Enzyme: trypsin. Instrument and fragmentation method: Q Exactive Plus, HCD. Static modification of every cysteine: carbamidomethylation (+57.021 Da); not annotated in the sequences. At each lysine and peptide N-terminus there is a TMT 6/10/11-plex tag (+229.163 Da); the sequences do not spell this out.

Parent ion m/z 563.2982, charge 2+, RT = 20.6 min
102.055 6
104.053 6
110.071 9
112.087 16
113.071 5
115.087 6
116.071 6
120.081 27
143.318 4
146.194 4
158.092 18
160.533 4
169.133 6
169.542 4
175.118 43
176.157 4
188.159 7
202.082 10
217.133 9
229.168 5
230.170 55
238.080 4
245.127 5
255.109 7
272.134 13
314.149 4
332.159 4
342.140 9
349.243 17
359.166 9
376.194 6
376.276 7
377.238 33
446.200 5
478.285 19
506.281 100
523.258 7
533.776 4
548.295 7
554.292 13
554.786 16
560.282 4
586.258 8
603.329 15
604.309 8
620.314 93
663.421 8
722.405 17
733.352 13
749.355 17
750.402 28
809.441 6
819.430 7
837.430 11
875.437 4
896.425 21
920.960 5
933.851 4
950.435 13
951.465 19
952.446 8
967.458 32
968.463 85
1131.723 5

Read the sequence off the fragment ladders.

Precursor (2+) at m/z 563.2982: neutral mass 1124.582 Da.

y fragments, read from the C-terminus, starting with one water and one proton (19.018):
y1 175.118: +156.100 = R
y3 376.194: +201.076 = possibly N + S (order not shown)
y4 523.258: +147.064 = F
y5 620.314: +97.056 = P
y6 749.355: +129.041 = E
From the last y ion to the whole peptide (MH+): 376.23 = F with the terminal +229.16

From the N-terminus, the b series, with one proton (1.007) as its origin:
b1 377.238: +376.231 = F with the terminal +229.16
b2 506.281: +129.043 = E
b3 603.329: +97.048 = P
b4 750.402: +147.073 = F
b5 837.430: +87.028 = S
b6 951.465: +114.035 = N
What remains between the final b ion and the whole peptide (MH+, less water)? 156.11 = R

FEPFSNR, calculated mass 1124.582 Da, is the peptide that was matched.

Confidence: secure
Fragment annotation: E immonium 102.06, R-NH3 immonium 112.09, F immonium 120.08, y1-NH3 158.09, y1 175.12, int SN 202.08, int PF-CO 217.13, intact tag 230.17, int PF 245.13, y2-NH3 272.13, int PFS-H2O 314.15, int PFS 332.16, a1 349.24, y3-NH3 359.17, y3 376.19, b1 377.24, int PFSN 446.20, a2 478.29, b2 506.28, y4 523.26, precursor-H2O^2 554.29, precursor-NH3^2 554.79, b3 603.33, y5 620.31, a4 722.41, y6 749.36, b4 750.40, a5 809.44, b5-H2O 819.43, b5 837.43, b6 951.47